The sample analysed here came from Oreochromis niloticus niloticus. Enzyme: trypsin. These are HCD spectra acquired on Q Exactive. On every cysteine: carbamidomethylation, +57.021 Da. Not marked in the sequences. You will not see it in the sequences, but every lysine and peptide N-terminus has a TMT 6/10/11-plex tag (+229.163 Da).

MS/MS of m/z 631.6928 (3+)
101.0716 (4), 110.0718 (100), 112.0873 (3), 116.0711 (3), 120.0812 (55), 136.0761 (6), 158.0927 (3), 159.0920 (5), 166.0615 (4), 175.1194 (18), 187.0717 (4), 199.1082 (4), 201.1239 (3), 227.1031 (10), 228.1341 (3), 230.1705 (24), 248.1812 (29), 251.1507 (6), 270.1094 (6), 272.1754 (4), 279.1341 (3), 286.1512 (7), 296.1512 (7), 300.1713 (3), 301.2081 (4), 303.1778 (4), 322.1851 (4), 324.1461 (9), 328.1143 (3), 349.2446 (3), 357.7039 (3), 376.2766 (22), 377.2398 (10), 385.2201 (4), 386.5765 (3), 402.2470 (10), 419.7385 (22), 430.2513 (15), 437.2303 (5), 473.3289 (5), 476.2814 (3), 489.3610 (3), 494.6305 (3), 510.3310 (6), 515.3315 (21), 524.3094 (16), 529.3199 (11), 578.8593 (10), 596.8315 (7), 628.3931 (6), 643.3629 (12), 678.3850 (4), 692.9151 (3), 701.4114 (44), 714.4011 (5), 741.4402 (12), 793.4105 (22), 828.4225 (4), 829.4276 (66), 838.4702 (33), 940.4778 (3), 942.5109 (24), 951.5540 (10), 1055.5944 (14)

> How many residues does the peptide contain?
A total of 14 residues.

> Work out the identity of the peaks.
175.1194 y_1 +R; 303.1778 y_2 +Q; 402.2470 y_3 +V; 515.3315 y_4 +I; 701.4114 y_5 +W; 838.4702 y_6 +H; 419.7385 y_6++; 951.5540 y_7 +I; 476.2814 y_7++; 301.2081 b_1 +A; 430.2513 b_2 +E; 529.3199 b_3 +V; 643.3629 b_4 +N; 714.4011 b_5 +A; 829.4276 b_6 +D; 942.5109 b_7 +I; 1055.5944 b_8 +I; 596.8315 b_9++ +H; 158.0927 y_1-NH3; 286.1512 y_2-NH3; 385.2201 y_3-NH3; 524.3094 y_8-NH3++; 187.0717 int. AD; 228.1341 int. VQ; 251.1507 int. IH; 272.1754 int. WI-CO; 296.1512 int. HW-CO; 300.1713 int. WI; 324.1461 int. HW; 437.2303 int. IHW; 101.0716 Imm-Q; 110.0718 Imm-H; 112.0873 Imm-R-NH3; 159.0920 Imm-W; 230.1705 cleaved tag

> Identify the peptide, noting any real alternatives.
AEVNADIIHWIVQR
Conf.: 99%
Other possibilities: -

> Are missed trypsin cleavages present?
No.

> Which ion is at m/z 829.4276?
That peak, m/z 829.4276, is b_6: the first 6 residues (AEVNAD), charge 1+.

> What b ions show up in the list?
b1, b2, b3, b4, b5, b6, b7, b8 and b9.